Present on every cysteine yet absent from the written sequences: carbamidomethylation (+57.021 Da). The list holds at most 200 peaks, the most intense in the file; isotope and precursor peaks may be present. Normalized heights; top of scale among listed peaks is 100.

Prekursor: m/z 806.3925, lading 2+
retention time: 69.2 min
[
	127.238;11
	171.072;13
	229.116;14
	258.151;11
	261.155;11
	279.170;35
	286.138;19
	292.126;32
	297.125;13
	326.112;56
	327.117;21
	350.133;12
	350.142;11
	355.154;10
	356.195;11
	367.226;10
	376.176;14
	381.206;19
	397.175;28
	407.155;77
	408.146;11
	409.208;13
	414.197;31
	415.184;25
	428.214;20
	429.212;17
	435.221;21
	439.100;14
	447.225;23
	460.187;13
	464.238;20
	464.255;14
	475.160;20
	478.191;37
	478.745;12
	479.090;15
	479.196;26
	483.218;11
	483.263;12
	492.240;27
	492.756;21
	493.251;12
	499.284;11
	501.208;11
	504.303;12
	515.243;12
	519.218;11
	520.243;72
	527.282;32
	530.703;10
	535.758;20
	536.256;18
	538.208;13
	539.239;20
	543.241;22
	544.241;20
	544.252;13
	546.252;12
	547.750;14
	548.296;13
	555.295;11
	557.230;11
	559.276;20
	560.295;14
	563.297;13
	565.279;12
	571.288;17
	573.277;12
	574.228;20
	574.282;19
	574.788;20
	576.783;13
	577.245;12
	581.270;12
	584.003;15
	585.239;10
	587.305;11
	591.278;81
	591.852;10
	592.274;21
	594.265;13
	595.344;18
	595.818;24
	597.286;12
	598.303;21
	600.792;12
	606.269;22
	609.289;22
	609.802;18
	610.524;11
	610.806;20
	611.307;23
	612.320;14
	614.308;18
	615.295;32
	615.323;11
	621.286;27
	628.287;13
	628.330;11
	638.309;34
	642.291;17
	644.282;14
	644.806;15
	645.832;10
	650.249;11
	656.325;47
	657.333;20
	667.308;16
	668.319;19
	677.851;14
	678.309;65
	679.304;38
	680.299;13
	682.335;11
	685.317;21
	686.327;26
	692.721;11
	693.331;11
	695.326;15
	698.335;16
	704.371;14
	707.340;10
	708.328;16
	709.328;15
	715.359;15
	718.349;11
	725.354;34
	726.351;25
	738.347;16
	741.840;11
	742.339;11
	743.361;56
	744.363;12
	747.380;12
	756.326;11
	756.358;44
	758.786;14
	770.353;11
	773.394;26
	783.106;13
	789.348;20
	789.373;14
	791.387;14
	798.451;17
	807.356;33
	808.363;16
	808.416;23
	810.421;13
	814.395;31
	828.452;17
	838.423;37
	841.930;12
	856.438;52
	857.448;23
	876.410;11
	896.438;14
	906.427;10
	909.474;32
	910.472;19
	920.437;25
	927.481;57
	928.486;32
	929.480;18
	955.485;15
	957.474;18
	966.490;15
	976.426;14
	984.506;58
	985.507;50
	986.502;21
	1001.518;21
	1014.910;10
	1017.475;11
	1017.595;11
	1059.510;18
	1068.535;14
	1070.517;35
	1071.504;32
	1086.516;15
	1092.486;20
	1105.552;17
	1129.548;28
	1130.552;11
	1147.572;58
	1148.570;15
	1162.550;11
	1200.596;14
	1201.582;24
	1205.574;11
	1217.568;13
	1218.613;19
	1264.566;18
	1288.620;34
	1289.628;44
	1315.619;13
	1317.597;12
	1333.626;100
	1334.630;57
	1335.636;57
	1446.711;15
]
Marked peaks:
y2 +IF 279.170
y6 685.317
y7 +A 756.358
b4 428.214
b5 +V 527.282
b6 +E 656.325
b7 +S 743.361
b8 +L 856.438
b9 +A 927.481
b10 +G 984.506
b11 +Y 1147.572
b12 +A 1218.613
b13 +D 1333.626
b14 +I 1446.711
y4-18 447.225
y6-18 667.308
y7-18 738.347
b6-18 638.309
b7-18 725.354
b8-18 838.423
b9-18 909.474
b10-18 966.490
b11-18 1129.548
b12-18 1200.596
b12-17 1201.582
b13-18 1315.619
a5 499.284
a6 628.330
a7 715.359
a8 828.452
int. EGV 286.138
int. YAD 350.133
int. GYAD 407.155
int. QEGV 414.197
int. EGVE 415.184
b6 13C 657.333
b7-18 13C 726.351
b7 13C 744.363
b8 13C 857.448
b9-18 13C 910.472
b9 13C 928.486
b10 13C 985.507
b10 13C2 986.502
b11-18 13C 1130.552
b11 13C 1148.570
b13 13C 1334.630
b13 13C2 1335.636
Matches:
1. IQEGVESLAGYADIF - high
Mods: none
Share of listed intensity explained: 35%
Backbone bonds with an ion: 11 of 14
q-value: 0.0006
Protein match: Propionyl-CoA carboxylase beta chain, mitochondrial (PCCB, P05166)
Location: 166-180
Protein's organism: Homo sapiens
Specificity: one end was not made by the enzyme

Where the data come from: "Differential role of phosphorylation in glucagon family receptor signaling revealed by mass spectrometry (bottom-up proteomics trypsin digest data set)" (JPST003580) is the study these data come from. The sample comes from Homo sapiens. The peptides come from proteins digested with trypsin.